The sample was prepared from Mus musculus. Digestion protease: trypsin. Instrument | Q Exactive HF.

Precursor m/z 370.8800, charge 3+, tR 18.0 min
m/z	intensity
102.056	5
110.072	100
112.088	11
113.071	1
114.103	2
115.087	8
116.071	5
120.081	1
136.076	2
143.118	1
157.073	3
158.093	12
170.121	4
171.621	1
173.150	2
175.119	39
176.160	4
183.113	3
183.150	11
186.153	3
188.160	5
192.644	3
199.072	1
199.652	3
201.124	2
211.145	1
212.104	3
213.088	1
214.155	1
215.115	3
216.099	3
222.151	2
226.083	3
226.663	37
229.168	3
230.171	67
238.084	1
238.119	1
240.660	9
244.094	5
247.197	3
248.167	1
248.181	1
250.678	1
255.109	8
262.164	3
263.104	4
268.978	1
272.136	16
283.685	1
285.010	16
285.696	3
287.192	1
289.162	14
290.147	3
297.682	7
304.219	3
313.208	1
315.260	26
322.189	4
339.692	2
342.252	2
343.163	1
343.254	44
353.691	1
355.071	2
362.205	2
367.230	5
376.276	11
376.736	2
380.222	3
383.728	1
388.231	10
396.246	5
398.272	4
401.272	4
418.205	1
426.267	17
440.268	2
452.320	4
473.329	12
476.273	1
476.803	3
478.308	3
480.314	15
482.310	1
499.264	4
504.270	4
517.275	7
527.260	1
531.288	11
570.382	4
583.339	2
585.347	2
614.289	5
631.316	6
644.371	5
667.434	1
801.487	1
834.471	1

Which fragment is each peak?
102.056 -> immonium E, 110.072 -> immonium H, 112.088 -> immonium R-NH3, 158.093 -> y1-NH3, 175.119 -> y1, 216.099 -> int NE-CO, 226.083 -> int NE-H2O, 230.171 -> whole tag, 240.660 -> b2++, 244.094 -> int NE, 272.136 -> y2-NH3, 289.162 -> y2, 297.682 -> b3++, 315.260 -> a1, 343.163 -> int NEV, 343.254 -> b1, 353.691 -> b4-NH3++, 362.205 -> b4++, 388.231 -> y3, 452.320 -> a2, 480.314 -> b2, 499.264 -> y4-H2O, 517.275 -> y4, 614.289 -> y5-NH3, 631.316 -> y5

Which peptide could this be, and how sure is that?
(tmt)-LHNEVNR 99%

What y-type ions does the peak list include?
y1, y2, y3, y4 and y5.